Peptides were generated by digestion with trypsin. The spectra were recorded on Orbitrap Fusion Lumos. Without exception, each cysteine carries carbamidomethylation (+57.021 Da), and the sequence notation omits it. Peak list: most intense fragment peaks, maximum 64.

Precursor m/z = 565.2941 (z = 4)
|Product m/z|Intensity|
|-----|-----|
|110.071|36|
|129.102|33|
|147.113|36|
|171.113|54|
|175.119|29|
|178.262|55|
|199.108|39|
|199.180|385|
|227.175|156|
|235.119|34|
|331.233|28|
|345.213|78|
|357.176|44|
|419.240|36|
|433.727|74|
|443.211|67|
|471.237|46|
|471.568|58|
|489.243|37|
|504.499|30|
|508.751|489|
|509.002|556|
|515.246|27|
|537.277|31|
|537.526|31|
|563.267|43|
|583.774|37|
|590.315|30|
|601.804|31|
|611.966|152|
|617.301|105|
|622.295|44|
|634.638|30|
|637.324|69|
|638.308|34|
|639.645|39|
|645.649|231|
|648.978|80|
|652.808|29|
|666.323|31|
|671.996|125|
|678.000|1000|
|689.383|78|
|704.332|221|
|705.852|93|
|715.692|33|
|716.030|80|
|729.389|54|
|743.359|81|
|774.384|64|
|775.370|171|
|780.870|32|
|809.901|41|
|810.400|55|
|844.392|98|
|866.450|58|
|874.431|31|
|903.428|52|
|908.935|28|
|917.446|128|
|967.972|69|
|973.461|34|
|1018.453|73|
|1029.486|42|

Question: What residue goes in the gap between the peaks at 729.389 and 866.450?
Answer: Spacing 137.061 -> histidine (H), residue mass 137.059.

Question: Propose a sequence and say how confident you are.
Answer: ILPTSQAHHAAQHHQQQPTK (0.99)

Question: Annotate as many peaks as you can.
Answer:
  147.113 y1
  345.213 y3
  729.389 y6
  866.450 y7
  433.727 y7++
  601.804 y10++
  637.324 y11++
  705.852 y12++
  774.384 y13++
  809.901 y14++
  917.446 y16++
  611.966 y16+++
  967.972 y17++
  645.649 y17+++
  678.000 y18+++
  508.751 y18++++
  715.692 y19+++
  227.175 b2
  129.102 y1-H2O
  908.935 y16-NH3++
  199.180 a2
  171.113 int(PT-CO)
  199.108 int(PT)
  622.295 int(PTSQAH)
  110.071 imm H
  509.002 y18++++ isotope
  716.030 y19+++ isotope
  810.400 y14++ isotope